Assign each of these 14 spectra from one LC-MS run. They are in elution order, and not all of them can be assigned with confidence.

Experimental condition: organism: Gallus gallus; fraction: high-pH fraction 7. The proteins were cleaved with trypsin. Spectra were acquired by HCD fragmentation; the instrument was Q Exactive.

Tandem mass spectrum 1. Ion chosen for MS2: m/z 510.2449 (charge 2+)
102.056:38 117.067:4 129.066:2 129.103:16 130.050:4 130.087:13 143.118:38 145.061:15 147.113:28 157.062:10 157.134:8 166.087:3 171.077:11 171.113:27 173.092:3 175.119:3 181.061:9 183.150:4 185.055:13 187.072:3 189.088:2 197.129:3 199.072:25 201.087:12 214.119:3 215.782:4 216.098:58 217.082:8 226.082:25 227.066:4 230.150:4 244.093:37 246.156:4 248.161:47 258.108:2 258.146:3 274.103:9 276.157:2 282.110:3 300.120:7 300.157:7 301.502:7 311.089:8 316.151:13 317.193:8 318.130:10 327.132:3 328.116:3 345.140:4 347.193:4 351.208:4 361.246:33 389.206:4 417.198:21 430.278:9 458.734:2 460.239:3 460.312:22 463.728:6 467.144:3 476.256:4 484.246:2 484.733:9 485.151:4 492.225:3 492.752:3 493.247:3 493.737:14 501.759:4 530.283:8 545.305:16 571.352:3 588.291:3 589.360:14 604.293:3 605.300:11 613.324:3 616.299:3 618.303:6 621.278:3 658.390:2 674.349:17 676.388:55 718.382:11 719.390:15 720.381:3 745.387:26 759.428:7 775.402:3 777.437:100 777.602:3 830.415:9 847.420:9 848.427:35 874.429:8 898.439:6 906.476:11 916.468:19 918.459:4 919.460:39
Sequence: SGEAEDLAAR isolated at M+1 (0.90)
Fragment matches:
* 102.056 = imm(E)
* 745.387 = y7
* 674.349 = y6
* 545.305 = y5
* 145.061 = b2
* 430.278 = y4
* 274.103 = b3
* 317.193 = y3
* 874.429 = y8
* 246.156 = y2
* 345.140 = b4
* 117.067 = a2
* 327.132 = b4-H2O
* 175.119 = y1

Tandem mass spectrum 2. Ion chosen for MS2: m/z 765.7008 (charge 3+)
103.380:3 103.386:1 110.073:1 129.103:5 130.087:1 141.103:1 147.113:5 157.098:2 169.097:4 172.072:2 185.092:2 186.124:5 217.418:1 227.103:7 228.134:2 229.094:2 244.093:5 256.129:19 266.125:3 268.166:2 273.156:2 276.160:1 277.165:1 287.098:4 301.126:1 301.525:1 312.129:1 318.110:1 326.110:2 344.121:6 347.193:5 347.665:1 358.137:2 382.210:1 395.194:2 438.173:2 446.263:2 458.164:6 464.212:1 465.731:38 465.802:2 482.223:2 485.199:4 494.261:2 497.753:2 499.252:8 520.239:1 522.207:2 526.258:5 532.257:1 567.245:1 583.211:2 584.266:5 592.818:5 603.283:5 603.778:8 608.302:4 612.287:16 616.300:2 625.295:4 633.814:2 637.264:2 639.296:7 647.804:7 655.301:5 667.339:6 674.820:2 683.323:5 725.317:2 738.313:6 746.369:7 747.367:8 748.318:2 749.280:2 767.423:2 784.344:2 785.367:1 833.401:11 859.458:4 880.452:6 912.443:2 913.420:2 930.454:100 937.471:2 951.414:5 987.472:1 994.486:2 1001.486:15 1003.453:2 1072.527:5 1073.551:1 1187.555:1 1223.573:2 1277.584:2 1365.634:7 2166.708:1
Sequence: SK(+57.02)PEPAVNGGGGDAAPSGNEVAEK (0.65) or (+57.02)-SKPEPAVNGGGGDAAPSGNEVAEK (0.05)
Positional isomers that this scan does not fully resolve.
Fragment matches (top candidate):
* 930.454 = y9
* 465.731 = y9²⁺
* 256.129 = b2-NH3
* 612.287 = b13²⁺
* 1001.486 = y10
* 833.401 = y8
* 499.252 = b4
* 603.778 = b13-NH3²⁺
* 746.369 = y7
* 1365.634 = b15
* 647.804 = b14²⁺
* 227.103 = internal PE
* 639.296 = b14-NH3²⁺
* 667.339 = b6
* 880.452 = b8
* 1072.527 = y11
* 147.113 = y1
* 347.193 = y3
* 129.103 = y1-H2O
* 683.323 = b15²⁺
* 526.258 = b11²⁺
* 244.093 = internal NE
* 584.266 = internal PSGNEV
* 603.283 = b13-H2O²⁺
* 608.302 = internal PEPAVN
* 287.098 = internal GGGD
* 169.097 = internal PA
* 485.199 = internal PSGNE
* 1223.573 = b13
* 268.166 = internal PAV
* 937.471 = b9
* 229.094 = internal NGG
* 273.156 = b2
* 172.072 = internal NG
* 994.486 = b10
* 494.261 = internal PEPAV
* 446.263 = y4
* 395.194 = internal PEPA
* 913.420 = y9-NH3
* 185.092 = internal PS
* 912.443 = y9-H2O
* 1277.584 = b14-NH3
* 157.098 = internal PS-CO
* 482.223 = b4-NH3
* 497.753 = b10²⁺
* 1003.453 = y22-NH3²⁺
* 141.103 = internal PA-CO
* 1187.555 = y12
* 382.210 = internal PAVN
* 130.087 = y1-NH3
* 276.160 = y2

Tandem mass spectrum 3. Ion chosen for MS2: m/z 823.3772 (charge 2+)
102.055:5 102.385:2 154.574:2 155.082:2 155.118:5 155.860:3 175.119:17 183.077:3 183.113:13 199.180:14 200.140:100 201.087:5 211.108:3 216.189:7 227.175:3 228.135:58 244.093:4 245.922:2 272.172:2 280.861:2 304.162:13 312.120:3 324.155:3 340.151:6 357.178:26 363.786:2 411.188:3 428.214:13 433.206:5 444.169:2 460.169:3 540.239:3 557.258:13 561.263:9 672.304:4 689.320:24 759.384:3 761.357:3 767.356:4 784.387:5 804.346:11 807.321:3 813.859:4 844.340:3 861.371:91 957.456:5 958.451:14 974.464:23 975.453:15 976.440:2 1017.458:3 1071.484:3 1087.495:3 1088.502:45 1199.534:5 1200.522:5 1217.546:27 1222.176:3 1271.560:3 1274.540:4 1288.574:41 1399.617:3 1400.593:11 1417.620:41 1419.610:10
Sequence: NIEAENLGDQQEER isolated at M+1 (0.99)
Fragment matches:
* 200.140 = a2
* 861.371 = y7
* 228.135 = b2
* 1088.502 = y9
* 1288.574 = y11
* 1417.620 = y12
* 1217.546 = y10
* 357.178 = b3
* 689.320 = y5
* 974.464 = y8
* 175.119 = y1
* 557.258 = b5
* 304.162 = y2
* 428.214 = b4
* 804.346 = y6
* 1400.593 = y12-NH3
* 561.263 = y4
* 340.151 = b3-NH3
* 201.087 = internal EA
* 1200.522 = y10-NH3
* 784.387 = b7
* 102.055 = imm(E)
* 1199.534 = y10-H2O
* 433.206 = y3
* 672.304 = y5-NH3
* 813.859 = prec-H2O²⁺
* 767.356 = b7-NH3
* 244.093 = internal EN
* 211.108 = b2-NH3
* 1271.560 = y11-NH3
* 1399.617 = y12-H2O
* 1071.484 = y9-NH3
* 844.340 = y7-NH3
* 411.188 = b4-NH3
* 540.239 = b5-NH3
* 183.077 = internal EA-H2O

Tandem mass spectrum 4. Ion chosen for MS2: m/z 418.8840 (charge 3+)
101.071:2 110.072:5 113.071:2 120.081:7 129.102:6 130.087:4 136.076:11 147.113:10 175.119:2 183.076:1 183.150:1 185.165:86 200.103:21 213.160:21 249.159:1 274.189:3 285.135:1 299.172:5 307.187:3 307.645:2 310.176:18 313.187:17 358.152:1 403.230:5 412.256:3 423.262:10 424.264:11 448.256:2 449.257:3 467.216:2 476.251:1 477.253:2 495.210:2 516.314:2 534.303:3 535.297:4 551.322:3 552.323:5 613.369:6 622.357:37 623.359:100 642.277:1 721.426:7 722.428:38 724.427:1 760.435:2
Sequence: YGHHFPIEVR (0.90)
Fragment matches:
* 136.076 = imm(Y)
* 120.081 = imm(F)
* 613.369 = y5
* 110.072 = imm(H)
* 403.230 = y3
* 307.187 = y5²⁺
* 274.189 = y2
* 495.210 = b4
* 516.314 = y4
* 175.119 = y1
* 760.435 = y6
* 467.216 = a4
* 358.152 = b3
* 642.277 = b5

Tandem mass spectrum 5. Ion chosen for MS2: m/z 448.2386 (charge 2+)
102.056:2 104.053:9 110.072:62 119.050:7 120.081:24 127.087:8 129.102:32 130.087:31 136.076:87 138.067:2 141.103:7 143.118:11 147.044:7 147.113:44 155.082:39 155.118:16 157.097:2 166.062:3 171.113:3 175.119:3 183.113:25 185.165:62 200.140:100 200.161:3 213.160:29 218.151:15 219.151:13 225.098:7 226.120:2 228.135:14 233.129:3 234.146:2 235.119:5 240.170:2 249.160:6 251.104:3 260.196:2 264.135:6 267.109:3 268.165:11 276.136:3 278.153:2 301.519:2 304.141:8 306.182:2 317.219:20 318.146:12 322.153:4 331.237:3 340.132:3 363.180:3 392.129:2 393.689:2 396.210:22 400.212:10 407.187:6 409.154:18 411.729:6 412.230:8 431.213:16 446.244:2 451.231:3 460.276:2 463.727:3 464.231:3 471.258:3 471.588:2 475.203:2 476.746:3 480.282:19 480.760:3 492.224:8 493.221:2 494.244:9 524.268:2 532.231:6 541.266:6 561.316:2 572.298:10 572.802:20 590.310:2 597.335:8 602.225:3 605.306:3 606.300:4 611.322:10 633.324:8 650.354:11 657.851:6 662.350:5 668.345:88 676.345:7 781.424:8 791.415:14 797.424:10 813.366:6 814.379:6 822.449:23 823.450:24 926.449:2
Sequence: NLGM(+15.99)FGIK (0.99)
Fragment matches:
* 200.140 = a2
* 668.345 = y6
* 147.113 = y1
* 129.102 = y1-H2O
* 130.087 = y1-NH3
* 120.081 = imm(F)
* 317.219 = y3
* 409.154 = internal GM(+15.99)FG
* 228.135 = b2
* 318.146 = internal LGM(+15.99)
* 611.322 = y5
* 104.053 = imm(M)
* 781.424 = y7
* 260.196 = y2

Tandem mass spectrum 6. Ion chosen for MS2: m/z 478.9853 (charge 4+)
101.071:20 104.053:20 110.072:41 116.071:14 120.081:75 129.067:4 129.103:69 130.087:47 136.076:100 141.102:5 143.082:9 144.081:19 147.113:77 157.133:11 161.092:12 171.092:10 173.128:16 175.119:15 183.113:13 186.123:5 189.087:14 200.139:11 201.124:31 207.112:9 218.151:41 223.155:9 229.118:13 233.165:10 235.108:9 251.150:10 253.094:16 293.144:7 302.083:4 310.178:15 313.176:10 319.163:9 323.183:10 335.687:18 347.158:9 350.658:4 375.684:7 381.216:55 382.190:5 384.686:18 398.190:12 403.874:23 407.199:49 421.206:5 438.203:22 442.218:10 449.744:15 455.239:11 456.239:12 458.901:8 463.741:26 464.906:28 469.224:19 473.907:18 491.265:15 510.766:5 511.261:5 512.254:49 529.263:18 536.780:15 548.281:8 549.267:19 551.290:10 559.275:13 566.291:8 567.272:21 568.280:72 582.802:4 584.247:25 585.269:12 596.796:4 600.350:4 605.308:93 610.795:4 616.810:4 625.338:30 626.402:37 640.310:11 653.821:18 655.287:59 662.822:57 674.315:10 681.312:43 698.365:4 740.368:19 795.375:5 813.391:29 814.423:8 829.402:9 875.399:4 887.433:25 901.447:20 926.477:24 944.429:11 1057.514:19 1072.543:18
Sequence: FIH(+57.02)LLHSDDPDQQYK (0.45) or (+57.02)-FIHLLHSDDPDQQYK (0.20) or FIHLLH(+57.02)SDDPDQQYK (0.05)
Positional isomers that this scan does not fully resolve.
Fragment matches (top candidate):
* 136.076 = imm(Y)
* 147.113 = y1
* 120.081 = imm(F)
* 568.280 = b9²⁺
* 129.103 = y1-H2O
* 130.087 = y1-NH3
* 681.312 = y5
* 110.072 = imm(H)
* 438.203 = y7-H2O²⁺
* 101.071 = imm(Q)
* 549.267 = y4-NH3
* 310.178 = y2
* 559.275 = b9-H2O²⁺
* 455.239 = b3
* 442.218 = y14⁴⁺
* 674.315 = b11²⁺
* 233.165 = a2
* 566.291 = y4
* 548.281 = y4-H2O
* 293.144 = y2-NH3
* 510.766 = b8²⁺
* 421.206 = y3-NH3
* 875.399 = y7-H2O
* 616.810 = b10²⁺

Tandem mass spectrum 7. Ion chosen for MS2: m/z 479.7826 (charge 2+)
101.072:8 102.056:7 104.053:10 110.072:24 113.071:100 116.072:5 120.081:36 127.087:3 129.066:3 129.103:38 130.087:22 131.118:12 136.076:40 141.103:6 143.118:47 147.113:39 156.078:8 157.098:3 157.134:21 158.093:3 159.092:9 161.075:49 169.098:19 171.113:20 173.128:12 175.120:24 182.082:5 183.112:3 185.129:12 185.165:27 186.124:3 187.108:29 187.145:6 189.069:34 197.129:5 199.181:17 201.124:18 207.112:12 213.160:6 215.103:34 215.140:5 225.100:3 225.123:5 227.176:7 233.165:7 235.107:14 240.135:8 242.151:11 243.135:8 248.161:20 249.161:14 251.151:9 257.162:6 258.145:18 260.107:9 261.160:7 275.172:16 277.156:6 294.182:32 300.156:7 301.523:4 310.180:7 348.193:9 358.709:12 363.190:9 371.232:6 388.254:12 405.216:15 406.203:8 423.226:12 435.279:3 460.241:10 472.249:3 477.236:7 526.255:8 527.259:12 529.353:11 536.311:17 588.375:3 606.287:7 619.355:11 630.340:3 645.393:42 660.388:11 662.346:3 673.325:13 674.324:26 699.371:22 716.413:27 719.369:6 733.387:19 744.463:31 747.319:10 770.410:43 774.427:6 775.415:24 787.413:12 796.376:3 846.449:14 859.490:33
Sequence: VDVGSLLQK (0.99)
Fragment matches:
* 645.393 = y6
* 147.113 = y1
* 129.103 = y1-H2O
* 215.103 = b2
* 859.490 = y8
* 744.463 = y7
* 187.108 = a2
* 130.087 = y1-NH3
* 258.145 = y2-NH3
* 275.172 = y2
* 388.254 = y3
* 101.072 = imm(Q)
* 371.232 = y3-NH3
* 257.162 = y2-H2O
* 588.375 = y5

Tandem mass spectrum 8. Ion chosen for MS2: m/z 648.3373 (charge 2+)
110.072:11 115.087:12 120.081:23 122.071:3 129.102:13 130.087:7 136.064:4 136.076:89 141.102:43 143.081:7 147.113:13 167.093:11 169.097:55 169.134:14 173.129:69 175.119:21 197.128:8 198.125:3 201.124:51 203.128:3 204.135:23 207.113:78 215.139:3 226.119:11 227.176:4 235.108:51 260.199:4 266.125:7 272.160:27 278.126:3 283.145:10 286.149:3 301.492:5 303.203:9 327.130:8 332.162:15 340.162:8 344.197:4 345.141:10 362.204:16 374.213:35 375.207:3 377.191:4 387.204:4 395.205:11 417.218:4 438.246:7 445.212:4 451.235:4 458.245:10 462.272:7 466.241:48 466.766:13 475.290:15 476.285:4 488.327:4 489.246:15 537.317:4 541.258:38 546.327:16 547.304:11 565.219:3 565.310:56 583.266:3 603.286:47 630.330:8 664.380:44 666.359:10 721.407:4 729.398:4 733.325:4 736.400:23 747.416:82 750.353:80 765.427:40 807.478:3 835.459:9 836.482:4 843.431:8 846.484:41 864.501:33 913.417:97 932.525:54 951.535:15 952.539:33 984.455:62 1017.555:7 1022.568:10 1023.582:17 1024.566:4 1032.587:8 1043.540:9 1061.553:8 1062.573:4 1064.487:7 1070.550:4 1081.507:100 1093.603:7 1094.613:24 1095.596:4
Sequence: no peptide assigned

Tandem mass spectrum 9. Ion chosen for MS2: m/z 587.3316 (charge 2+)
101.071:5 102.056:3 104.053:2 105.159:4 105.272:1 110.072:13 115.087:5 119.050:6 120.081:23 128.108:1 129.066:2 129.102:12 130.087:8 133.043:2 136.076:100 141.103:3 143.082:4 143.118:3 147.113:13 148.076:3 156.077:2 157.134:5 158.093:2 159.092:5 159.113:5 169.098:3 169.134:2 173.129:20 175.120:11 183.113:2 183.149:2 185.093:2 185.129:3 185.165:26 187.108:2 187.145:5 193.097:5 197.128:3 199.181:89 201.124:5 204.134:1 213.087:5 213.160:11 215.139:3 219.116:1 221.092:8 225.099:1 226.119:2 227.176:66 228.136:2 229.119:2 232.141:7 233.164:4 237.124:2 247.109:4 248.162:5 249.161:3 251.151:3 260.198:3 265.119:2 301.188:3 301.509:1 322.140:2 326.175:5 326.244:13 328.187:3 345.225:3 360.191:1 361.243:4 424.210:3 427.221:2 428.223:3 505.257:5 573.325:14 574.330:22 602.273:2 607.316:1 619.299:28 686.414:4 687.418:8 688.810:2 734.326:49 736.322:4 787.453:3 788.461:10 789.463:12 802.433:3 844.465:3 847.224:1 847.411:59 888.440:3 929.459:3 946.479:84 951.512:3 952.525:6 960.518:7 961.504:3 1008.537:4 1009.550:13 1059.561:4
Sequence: LIVLDNC(+57.02)IGR isolated at M+1 (0.90)
Fragment matches:
* 199.181 = a2
* 946.479 = y8
* 227.176 = b2
* 847.411 = y7
* 734.326 = y6
* 619.299 = y5
* 185.165 = internal IV-CO
* 326.244 = b3
* 213.160 = internal IV
* 175.120 = y1
* 232.141 = y2
* 201.124 = internal LD-CO
* 505.257 = y4
* 1059.561 = y9
* 328.187 = internal VLD
* 424.210 = y7²⁺
* 345.225 = y3
* 929.459 = y8-NH3
* 229.119 = internal LD
* 602.273 = y5-NH3
* 133.043 = imm(C(cam))
* 158.093 = y1-NH3

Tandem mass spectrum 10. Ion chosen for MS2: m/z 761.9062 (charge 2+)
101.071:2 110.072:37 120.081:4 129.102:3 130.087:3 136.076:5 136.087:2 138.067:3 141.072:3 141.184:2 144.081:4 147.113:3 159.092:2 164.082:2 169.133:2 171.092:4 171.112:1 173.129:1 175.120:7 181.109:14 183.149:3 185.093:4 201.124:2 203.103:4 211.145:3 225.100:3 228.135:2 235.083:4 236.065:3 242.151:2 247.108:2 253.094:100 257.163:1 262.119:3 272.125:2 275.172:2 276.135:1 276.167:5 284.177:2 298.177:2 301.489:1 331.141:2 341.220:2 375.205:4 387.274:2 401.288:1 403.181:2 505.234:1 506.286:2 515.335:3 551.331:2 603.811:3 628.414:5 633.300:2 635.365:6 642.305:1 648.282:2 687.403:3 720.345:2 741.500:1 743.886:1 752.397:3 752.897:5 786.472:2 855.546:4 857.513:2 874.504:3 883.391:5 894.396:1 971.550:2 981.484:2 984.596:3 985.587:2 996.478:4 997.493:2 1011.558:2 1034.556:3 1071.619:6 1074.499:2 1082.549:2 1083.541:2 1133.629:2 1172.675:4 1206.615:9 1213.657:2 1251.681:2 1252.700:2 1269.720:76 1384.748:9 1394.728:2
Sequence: HDPTSENILQLVR isolated at M+1 (0.99)
Fragment matches:
* 253.094 = b2
* 1269.720 = y11
* 110.072 = imm(H)
* 1384.748 = y12
* 175.120 = y1
* 635.365 = y11²⁺
* 1071.619 = y9
* 628.414 = y5
* 752.897 = prec-NH3²⁺
* 1172.675 = y10
* 855.546 = y7
* 235.083 = b2-H2O
* 752.397 = prec-H2O²⁺
* 225.100 = a2
* 984.596 = y8
* 515.335 = y4
* 341.220 = internal NIL
* 1252.700 = y11-NH3
* 387.274 = y3
* 101.071 = imm(Q)
* 228.135 = internal NI
* 242.151 = internal LQ
* 741.500 = y6
* 894.396 = b8
* 257.163 = y2-NH3

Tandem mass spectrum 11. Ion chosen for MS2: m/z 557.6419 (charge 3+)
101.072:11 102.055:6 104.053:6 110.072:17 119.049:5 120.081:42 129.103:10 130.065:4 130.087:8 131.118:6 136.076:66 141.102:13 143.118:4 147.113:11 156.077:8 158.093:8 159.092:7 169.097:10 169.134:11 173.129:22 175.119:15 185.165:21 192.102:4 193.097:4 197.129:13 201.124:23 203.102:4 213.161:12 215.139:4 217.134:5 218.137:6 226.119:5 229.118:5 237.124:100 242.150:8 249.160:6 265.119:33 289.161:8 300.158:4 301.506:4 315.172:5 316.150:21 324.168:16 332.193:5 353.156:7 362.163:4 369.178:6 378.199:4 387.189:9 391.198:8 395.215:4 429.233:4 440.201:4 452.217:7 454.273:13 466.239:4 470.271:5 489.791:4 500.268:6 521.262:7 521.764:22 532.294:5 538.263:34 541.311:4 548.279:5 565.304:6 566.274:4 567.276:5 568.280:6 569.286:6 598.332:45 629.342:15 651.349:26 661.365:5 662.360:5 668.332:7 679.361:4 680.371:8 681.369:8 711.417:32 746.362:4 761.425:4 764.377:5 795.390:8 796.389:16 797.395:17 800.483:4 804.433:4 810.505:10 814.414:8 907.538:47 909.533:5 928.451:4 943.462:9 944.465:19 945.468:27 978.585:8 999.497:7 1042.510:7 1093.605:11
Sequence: TYISLDAPVLGASHVK (0.99)
Fragment matches:
* 237.124 = a2
* 136.076 = imm(Y)
* 907.538 = y9
* 598.332 = y6
* 265.119 = b2
* 711.417 = y7
* 316.150 = internal SLD
* 110.072 = imm(H)
* 324.168 = internal SHV
* 454.273 = y9²⁺
* 147.113 = y1
* 1093.605 = y11
* 129.103 = y1-H2O
* 387.189 = internal SLDA
* 242.150 = internal LGA
* 130.087 = y1-NH3
* 353.156 = internal GASH
* 764.377 = b7
* 470.271 = y4
* 300.158 = internal LDA
* 489.791 = y10²⁺
* 541.311 = y5
* 429.233 = internal ISLD
* 378.199 = b3

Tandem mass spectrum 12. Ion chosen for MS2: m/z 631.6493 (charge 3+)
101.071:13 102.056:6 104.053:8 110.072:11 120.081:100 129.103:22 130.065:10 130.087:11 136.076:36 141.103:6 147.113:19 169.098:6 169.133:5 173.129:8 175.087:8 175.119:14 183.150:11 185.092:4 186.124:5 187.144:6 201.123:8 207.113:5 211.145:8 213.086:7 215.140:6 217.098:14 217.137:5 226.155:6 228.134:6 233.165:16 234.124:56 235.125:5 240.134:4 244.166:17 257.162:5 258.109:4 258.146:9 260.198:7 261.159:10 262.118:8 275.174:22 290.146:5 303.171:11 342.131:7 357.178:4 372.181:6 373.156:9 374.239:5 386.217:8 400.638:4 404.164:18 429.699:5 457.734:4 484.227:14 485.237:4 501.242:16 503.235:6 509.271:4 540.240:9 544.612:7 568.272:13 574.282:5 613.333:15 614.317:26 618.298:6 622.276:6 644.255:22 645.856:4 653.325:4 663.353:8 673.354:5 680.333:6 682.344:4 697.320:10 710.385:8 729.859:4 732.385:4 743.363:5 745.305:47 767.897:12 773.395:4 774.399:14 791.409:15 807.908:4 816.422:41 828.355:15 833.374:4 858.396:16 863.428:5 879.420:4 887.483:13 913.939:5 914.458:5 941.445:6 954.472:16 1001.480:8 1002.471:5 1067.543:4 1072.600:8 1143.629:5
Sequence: NFPDEFAK(+57.02)LTVENSPK (0.90)
Fragment matches:
* 120.081 = imm(F)
* 234.124 = a2
* 816.422 = y14²⁺
* 129.103 = y1-H2O
* 147.113 = y1
* 244.166 = y2
* 774.399 = y7
* 887.483 = y8
* 767.897 = y13²⁺
* 130.087 = y1-NH3
* 262.118 = b2
* 710.385 = y12²⁺
* 1072.600 = y9
* 544.612 = y14³⁺
* 342.131 = internal PDE
* 102.056 = imm(E)
* 226.155 = y2-H2O
* 1143.629 = y10
* 574.282 = y5
* 673.354 = y6
* 807.908 = y14-NH3²⁺
* 645.856 = y11²⁺

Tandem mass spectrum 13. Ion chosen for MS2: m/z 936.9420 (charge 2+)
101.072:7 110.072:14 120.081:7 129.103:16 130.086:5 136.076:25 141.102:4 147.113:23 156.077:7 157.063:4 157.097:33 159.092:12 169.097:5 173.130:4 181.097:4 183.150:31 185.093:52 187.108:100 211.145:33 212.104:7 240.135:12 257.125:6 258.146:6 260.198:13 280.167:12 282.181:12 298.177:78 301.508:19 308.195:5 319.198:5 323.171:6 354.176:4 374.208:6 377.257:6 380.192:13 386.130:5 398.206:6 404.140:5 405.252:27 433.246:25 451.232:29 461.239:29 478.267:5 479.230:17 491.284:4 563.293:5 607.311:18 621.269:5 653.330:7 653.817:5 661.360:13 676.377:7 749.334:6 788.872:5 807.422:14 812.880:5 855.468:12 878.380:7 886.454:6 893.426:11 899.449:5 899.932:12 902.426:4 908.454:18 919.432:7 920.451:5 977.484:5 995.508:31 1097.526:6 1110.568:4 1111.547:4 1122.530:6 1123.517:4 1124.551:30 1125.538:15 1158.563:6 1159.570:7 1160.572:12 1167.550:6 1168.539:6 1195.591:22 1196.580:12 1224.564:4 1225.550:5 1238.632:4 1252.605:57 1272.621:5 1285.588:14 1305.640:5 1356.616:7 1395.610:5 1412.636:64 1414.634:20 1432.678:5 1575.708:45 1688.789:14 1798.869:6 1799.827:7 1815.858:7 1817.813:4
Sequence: SPLYC(+57.02)GAESTSLW(+31.99)ELK (0.90)
Fragment matches:
* 298.177 = b3
* 1412.636 = y12
* 1252.605 = y11
* 185.093 = b2
* 1575.708 = y13
* 157.097 = a2
* 211.145 = internal PL
* 183.150 = internal PL-CO
* 995.508 = y8
* 1124.551 = y9
* 461.239 = b4
* 136.076 = imm(Y)
* 433.246 = a4
* 147.113 = y1
* 1195.591 = y10
* 607.311 = y4
* 129.103 = y1-H2O
* 807.422 = y6
* 1688.789 = y14
* 260.198 = y2
* 280.167 = b3-H2O
* 159.092 = imm(W)
* 893.426 = y15²⁺
* 878.380 = b8
* 374.208 = internal PLY
* 749.334 = b7
* 621.269 = b5
* 1395.610 = y12-NH3
* 130.086 = y1-NH3
* 977.484 = y8-H2O

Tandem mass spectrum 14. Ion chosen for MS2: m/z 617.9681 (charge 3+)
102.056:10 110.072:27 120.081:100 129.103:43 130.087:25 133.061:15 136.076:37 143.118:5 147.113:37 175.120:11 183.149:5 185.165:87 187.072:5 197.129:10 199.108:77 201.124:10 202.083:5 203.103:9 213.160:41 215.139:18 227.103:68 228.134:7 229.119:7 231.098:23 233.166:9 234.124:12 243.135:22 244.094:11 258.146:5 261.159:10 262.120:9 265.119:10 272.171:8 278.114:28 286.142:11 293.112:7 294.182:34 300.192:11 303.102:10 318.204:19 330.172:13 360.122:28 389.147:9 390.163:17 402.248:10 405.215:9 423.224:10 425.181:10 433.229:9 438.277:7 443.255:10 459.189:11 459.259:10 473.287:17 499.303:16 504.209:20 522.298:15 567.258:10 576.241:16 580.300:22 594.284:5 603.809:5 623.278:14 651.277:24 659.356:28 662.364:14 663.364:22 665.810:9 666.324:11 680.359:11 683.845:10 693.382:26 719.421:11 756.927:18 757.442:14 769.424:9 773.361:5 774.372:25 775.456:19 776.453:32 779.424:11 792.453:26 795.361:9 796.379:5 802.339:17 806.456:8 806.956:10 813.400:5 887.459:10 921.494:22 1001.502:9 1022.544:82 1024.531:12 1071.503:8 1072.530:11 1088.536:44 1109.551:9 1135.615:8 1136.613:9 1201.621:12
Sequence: PEYNFLSNLDHVEFK (0.99)
Fragment matches:
* 120.081 = imm(F)
* 199.108 = a2
* 227.103 = b2
* 1088.536 = y9
* 129.103 = y1-H2O
* 147.113 = y1
* 136.076 = imm(Y)
* 294.182 = y2
* 659.356 = y5
* 110.072 = imm(H)
* 774.372 = y6
* 130.087 = y1-NH3
* 651.277 = b5
* 504.209 = b4
* 390.163 = b3
* 522.298 = y4
* 623.278 = a5
* 1201.621 = y10
* 666.324 = y11-NH3²⁺
* 425.181 = internal YNF
* 423.224 = y3
* 887.459 = y7
* 102.056 = imm(E)
* 665.810 = b11²⁺
* 1001.502 = y8
* 405.215 = y3-H2O
* 1071.503 = y9-NH3
* 813.400 = y13²⁺